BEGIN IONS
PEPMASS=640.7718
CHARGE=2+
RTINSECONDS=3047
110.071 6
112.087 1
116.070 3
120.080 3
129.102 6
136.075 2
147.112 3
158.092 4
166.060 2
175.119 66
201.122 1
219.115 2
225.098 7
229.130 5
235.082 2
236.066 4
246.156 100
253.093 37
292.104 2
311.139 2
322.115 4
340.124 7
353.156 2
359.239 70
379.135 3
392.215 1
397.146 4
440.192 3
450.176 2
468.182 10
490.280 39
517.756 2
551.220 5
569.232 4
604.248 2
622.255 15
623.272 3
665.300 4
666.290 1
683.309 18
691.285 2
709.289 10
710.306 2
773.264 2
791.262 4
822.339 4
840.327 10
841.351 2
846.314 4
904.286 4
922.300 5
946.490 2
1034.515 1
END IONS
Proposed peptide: DHSGATAC[Trioxidation]MLAR
Match probability: 90%
Formula: C48H81N17O20S2
Calculated mass: 1279.5285 Da
Error: +0.4 ppm
Explained intensity: 80%
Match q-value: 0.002
Source protein: Ankyrin repeat and SAM domain-containing protein 3 (Anks3, Q9CZK6)
Taxon: Mus musculus
Measured neutral mass: 1279.529 Da
Peak annotations: 175.119 y1, 246.156 y2, 359.239 y3, 490.280 y4, 253.093 b2, 340.124 b3, 397.146 b4, 468.182 b5, 569.232 b6, 791.262 b8, 922.300 b9, 158.092 y1-NH3, 229.130 y2-NH3, 235.082 b2-H2O, 322.115 b3-H2O, 379.135 b4-H2O, 450.176 b5-H2O, 551.220 b6-H2O, 622.255 b7-H2O, 904.286 b9-H2O, 225.098 a2, 353.156 int. HSGA, 110.071 immonium H, 112.087 immonium R-NH3

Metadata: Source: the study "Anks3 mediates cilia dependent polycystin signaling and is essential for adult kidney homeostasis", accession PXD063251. Sample source (organism): Mus musculus. Protease used: trypsin. Spectra from Q Exactive Plus.